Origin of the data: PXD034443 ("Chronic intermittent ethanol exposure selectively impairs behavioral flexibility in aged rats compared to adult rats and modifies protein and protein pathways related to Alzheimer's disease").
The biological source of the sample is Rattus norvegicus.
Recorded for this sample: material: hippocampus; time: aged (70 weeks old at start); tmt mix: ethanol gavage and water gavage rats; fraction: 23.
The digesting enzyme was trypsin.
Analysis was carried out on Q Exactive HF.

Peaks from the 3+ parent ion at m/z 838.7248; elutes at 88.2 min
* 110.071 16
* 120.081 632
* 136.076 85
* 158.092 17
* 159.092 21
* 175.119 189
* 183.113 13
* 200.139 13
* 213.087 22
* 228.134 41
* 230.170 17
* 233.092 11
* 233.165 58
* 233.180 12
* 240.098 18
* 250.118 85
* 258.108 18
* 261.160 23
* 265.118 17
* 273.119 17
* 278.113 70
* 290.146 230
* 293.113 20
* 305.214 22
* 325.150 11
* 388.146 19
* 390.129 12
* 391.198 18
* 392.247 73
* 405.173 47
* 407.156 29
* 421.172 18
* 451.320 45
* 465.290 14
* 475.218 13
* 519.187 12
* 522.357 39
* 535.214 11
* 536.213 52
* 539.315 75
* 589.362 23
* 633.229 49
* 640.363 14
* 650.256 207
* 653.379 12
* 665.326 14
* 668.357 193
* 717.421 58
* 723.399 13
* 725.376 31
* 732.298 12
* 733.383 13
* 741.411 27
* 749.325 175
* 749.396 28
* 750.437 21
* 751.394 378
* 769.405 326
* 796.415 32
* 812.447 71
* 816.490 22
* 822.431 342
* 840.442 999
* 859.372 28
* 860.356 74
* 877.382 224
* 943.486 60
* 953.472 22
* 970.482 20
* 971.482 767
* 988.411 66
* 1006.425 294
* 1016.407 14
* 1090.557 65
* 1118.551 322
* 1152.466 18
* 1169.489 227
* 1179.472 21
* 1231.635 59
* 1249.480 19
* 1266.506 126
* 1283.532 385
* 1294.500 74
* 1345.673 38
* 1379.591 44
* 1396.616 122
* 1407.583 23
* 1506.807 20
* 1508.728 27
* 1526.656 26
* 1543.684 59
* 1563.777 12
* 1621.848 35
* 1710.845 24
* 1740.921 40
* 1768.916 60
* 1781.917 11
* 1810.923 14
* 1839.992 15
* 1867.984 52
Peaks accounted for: b5 = 840.442; b6 = 971.482; F immonium = 120.081; y10 = 1283.532; b4-H2O = 751.394; b5-H2O = 822.431; b4 = 769.405; b7 = 1118.551; y8 = 1006.425; y2 = 290.146; y9 = 1169.489; y7 = 877.382; y5 = 650.256; b3 = 668.357; y1 = 175.119; y6 = 749.325; y10-NH3 = 1266.506; y11 = 1396.616; Y immonium = 136.076; internal NY-CO = 250.118; b2 = 539.315; y7-NH3 = 860.356; b1 = 392.247; a5 = 812.447; internal NY = 278.113; a7 = 1090.557; a6 = 943.486; y12 = 1543.684; b8 = 1231.635; internal FI-CO = 233.165; y4 = 536.213; y5-NH3 = 633.229; y3 = 405.173; y11-NH3 = 1379.591; internal IN = 228.134; b9 = 1345.673; internal NYE = 407.156; y7-H2O = 859.372; b10 = 1508.728; a4 = 741.411; y12-NH3 = 1526.656; internal FI = 261.160; b6-H2O = 953.472; whole tag = 305.214; internal YE = 293.113; y3-NH3 = 388.146; internal YEQ = 421.172; internal EQ = 258.108; y9-NH3 = 1152.466; internal EQ-H2O = 240.098; internal INY = 391.198; internal YE-CO = 265.118; y1-NH3 = 158.092; y2-NH3 = 273.119; a3 = 640.363; internal IN-CO = 200.139; y6-NH3 = 732.298; y4-NH3 = 519.187; internal NYEQ = 535.214
Possible sequences:
1. [+304.2071]-SFETAMFINYEQVNMDDR | 0.99
Modified residues: a TMTpro tag on the N-terminus; Molecular formula: C103[13C]7H165N25[15N]2O36S2; Monoisotopic mass: 2513.1528 Da; Share of listed intensity explained: 88%; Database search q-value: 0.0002; Order taken from the database: none